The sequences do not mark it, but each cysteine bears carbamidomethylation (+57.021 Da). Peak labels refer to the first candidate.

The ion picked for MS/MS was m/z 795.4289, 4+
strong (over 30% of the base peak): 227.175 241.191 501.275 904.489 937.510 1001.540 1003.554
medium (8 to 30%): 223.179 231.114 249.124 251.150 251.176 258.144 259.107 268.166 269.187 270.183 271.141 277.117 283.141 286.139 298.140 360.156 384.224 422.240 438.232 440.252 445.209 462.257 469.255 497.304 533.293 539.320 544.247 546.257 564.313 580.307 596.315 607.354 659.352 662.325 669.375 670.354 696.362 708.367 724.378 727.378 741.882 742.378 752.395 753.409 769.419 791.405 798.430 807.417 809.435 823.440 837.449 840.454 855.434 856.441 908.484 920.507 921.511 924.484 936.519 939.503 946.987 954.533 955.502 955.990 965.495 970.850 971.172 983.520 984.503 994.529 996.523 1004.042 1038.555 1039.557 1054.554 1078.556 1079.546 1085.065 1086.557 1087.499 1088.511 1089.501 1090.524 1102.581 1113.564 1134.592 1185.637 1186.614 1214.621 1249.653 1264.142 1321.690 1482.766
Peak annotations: 241.19 -> a2 | 251.18 -> b2-H2O | 258.14 -> y2-NH3 | 269.19 -> b2 | 271.14 -> GNV internal | 384.22 -> LGNV internal | 422.24 -> b4-H2O | 438.23 -> y3 | 440.25 -> b4 | 501.28 -> y9(2+) | 539.32 -> b5 | 564.31 -> PPVQAA internal | 580.31 -> y5 | 708.37 -> y6 | 904.49 -> y8 | 924.48 -> y16(2+) | 970.85 -> y26(3+) | 984.50 -> y9-NH3 | 1001.54 -> y9 | 1085.07 -> y19(2+) | 1102.58 -> y10 | 1134.59 -> y20(2+) | 1186.61 -> b21(2+) | 1214.62 -> y21(2+) | 1249.65 -> y11 | 1264.14 -> y22(2+)
Call: [Acetyl]-LLGNVLVCVLAHHFGKEFTPPVQAAYQK
Conf.: 65%
Next best: another sequence or form [35%]

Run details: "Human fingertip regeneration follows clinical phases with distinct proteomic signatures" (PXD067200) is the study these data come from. The sample was sourced from Homo sapiens. Conditions of this sample: material: wound fluid; clinical group: fingertip amputation wound; treatment: silicone finger cap. Protease for the digest: trypsin. Instrument: Q Exactive HF.